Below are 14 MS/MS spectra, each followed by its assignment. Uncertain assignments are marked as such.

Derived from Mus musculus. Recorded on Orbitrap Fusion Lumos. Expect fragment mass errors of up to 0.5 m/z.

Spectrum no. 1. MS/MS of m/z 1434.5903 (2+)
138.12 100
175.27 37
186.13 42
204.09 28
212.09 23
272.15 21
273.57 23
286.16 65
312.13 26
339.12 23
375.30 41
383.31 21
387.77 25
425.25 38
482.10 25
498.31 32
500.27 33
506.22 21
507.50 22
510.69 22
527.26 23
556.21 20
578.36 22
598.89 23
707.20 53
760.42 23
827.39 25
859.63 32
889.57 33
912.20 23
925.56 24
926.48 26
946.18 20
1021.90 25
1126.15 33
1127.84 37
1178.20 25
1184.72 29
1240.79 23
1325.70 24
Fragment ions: none made
Proposed peptide: not identified

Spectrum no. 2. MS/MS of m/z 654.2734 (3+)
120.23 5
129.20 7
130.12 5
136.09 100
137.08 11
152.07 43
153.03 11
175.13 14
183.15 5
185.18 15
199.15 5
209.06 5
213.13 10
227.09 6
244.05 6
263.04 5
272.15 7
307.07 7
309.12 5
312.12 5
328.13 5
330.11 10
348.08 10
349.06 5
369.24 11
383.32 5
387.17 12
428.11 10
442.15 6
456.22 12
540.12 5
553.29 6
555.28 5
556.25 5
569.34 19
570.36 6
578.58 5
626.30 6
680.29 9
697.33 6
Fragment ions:
| m/z | ion |
|---|---|
| 175.13 | y1 |
| 387.17 | y3 |
| 213.13 | b2 |
| 328.13 | b3 |
| 272.15 | y2-H2O |
| 369.24 | y3-H2O |
| 456.22 | y4-H3PO4 |
| 569.34 | y5-H3PO4 |
| 697.33 | y6-H3PO4 |
| 185.18 | a2 |
| 120.23 | imm F |
| 570.36 | y5-H3PO4 iso1 |
Proposed peptide: IVDEQGDM(ox)DFQIS(ph)PDR (firm)
Calculated monoisotopic mass: 1959.7921 Da; Mass error: +3.2 ppm; From protein: Ankyrin-2 (Ank2, Q8C8R3); Protein positions: 2078-2093

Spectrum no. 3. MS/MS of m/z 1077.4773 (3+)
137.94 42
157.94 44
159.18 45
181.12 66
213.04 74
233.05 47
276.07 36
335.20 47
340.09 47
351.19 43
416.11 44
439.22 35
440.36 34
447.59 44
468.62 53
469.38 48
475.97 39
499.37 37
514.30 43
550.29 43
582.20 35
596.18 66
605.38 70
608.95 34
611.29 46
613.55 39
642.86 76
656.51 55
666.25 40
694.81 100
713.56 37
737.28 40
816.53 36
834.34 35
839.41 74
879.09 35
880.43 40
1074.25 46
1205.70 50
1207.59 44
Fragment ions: none made
Proposed peptide: unknown

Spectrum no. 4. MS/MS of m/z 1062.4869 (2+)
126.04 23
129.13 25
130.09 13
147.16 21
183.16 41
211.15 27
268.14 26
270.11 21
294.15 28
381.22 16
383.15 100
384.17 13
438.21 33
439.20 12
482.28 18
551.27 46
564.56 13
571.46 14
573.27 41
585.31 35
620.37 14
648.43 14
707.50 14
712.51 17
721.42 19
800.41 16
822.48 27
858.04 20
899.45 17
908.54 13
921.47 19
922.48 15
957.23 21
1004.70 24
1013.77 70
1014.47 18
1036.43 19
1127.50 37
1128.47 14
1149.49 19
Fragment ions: none made
Proposed peptide: unassigned

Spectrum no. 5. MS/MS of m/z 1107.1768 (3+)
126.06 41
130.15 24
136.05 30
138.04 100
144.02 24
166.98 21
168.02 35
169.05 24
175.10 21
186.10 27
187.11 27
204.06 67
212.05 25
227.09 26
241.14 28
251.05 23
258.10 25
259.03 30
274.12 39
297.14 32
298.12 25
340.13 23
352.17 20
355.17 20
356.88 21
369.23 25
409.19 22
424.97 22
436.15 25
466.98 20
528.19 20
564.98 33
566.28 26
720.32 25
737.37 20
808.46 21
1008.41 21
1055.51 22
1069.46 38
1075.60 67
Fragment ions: none made
Proposed peptide: no reliable match

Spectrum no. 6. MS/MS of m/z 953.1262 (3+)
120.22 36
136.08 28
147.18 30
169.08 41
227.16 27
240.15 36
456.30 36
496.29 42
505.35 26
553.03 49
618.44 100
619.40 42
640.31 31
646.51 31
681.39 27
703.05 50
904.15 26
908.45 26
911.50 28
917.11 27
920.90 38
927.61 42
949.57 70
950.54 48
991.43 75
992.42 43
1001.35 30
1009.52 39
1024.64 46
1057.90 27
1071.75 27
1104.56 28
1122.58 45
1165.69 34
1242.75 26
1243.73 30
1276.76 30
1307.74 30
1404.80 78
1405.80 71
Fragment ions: none made
Proposed peptide: no peptide assigned

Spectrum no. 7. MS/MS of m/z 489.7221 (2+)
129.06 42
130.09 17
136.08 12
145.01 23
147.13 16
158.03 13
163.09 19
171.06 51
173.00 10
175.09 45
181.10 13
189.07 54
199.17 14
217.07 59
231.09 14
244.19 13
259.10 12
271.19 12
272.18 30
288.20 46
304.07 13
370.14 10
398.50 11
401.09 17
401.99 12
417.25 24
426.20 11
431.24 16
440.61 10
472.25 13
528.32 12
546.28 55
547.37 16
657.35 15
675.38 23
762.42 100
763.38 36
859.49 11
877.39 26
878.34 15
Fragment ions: none made
Proposed peptide: unidentified

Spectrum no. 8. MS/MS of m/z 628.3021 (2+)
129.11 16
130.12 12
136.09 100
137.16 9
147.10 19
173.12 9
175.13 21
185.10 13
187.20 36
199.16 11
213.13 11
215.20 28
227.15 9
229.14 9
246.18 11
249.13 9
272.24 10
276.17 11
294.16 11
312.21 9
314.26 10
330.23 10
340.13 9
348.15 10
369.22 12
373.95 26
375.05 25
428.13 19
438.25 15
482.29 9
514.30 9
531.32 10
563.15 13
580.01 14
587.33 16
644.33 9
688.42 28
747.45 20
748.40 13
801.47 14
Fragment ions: none made
Proposed peptide: not identified

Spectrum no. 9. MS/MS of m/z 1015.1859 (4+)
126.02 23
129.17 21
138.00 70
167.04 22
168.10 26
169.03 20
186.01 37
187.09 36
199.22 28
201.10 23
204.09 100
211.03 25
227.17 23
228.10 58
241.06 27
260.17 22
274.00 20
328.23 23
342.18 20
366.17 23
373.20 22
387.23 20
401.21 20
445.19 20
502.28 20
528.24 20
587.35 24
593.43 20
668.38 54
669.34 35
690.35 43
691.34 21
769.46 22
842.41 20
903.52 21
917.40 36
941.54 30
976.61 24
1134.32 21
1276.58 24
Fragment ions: none made
Proposed peptide: not identified

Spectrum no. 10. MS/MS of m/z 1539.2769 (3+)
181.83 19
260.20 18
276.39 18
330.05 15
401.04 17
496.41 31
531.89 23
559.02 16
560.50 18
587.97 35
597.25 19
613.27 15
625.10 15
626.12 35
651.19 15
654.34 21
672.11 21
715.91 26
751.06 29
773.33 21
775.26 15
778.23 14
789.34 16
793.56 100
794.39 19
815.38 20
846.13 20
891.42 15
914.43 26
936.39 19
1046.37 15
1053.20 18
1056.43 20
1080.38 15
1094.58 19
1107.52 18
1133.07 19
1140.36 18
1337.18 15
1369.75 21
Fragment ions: none made
Proposed peptide: none found

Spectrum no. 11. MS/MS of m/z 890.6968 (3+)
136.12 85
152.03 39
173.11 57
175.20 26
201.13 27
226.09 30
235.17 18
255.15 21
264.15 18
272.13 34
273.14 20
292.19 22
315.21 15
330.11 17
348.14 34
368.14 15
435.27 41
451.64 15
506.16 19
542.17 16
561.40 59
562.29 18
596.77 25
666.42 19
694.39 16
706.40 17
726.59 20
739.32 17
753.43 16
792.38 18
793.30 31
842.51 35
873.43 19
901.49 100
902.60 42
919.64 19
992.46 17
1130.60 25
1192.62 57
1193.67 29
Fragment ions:
| m/z | ion |
|---|---|
| 175.20 | y1 |
| 272.13 | y2 |
| 694.39 | y6 |
| 201.13 | b2 |
| 348.14 | b3 |
| 368.14 | b7++ |
| 255.15 | y2-NH3 |
| 901.49 | y8-H2O |
| 1192.62 | y11-H2O |
| 726.59 | y14-H3PO4++ |
| 330.11 | b3-H2O |
| 173.11 | a2 |
| 435.27 | y3 or b4 |
| 561.40 | b11++ or y5-H2O |
| 919.64 | y18-H3PO4++ or y8 |
| 136.12 | imm Y |
| 902.60 | y8-H2O iso1 |
| 1193.67 | y11-H2O iso1 |
Proposed peptide: TVM(ox)SGENADEAST(ph)APGHPQDGSYPR (tentative) or TVM(ox)SGENADEASTAPGHPQDGS(ph)YPR (speculative) or TVM(ox)SGENADEAS(ph)TAPGHPQDGSYPR (speculative)
The fragments leave the site open.
From protein: Potassium voltage-gated channel subfamily A member 1 (Kcna1, P16388); Protein positions: 2-26

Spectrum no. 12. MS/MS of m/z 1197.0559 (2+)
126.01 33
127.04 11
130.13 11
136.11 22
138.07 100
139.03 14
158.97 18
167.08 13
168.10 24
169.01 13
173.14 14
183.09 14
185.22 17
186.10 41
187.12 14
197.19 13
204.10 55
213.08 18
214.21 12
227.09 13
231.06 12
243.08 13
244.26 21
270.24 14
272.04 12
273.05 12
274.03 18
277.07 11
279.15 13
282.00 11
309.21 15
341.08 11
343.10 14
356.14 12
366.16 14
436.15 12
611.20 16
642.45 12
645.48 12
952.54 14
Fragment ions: none made
Proposed peptide: no peptide assigned

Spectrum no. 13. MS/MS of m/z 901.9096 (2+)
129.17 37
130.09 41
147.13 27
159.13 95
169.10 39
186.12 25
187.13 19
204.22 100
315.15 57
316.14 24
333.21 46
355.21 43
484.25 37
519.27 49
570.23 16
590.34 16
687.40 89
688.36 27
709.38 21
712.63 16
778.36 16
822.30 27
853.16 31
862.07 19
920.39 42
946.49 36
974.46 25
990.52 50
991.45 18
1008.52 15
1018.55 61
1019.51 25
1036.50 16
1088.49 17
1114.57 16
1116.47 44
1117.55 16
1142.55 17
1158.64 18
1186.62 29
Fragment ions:
| m/z | ion |
|---|---|
| 147.13 | y1 |
| 204.22 | y2 |
| 333.21 | y3 |
| 519.27 | y4 |
| 590.34 | y5 |
| 687.40 | y6 |
| 712.63 | y13++ |
| 920.39 | b8 |
| 1116.47 | b10 |
| 129.17 | y1-H2O |
| 130.09 | y1-NH3 |
| 186.12 | y2-H2O |
| 315.15 | y3-H2O |
| 822.30 | b8-H3PO4 |
| 1018.55 | b10-H3PO4 |
| 1186.62 | b12-H3PO4 |
| 1088.49 | a10 |
| 853.16 | parent-H3PO4++ |
| 159.13 | imm W |
| 688.36 | y6 iso1 |
| 1019.51 | b10-H3PO4 iso1 |
| 1117.55 | b10 iso1 |
Proposed peptide: (-h2o)-ET(ph)SPTRGEPVPAWEGK (tentative) or (-h2o)-ETS(ph)PTRGEPVPAWEGK (tentative) or (-h2o)-ETSPT(ph)RGEPVPAWEGK (speculative)
The fragments leave the site open.
From protein: Microtubule-associated protein 1A (Map1a, Q9QYR6); Protein positions: 1632-1647

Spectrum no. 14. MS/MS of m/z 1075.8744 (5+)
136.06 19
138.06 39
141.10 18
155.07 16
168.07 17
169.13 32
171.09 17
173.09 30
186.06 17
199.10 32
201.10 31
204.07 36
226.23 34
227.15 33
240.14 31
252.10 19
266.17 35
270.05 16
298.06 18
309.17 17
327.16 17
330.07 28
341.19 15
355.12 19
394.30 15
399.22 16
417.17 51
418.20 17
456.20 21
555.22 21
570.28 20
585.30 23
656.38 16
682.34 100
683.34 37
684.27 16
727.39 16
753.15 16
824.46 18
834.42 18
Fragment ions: none made
Proposed peptide: unknown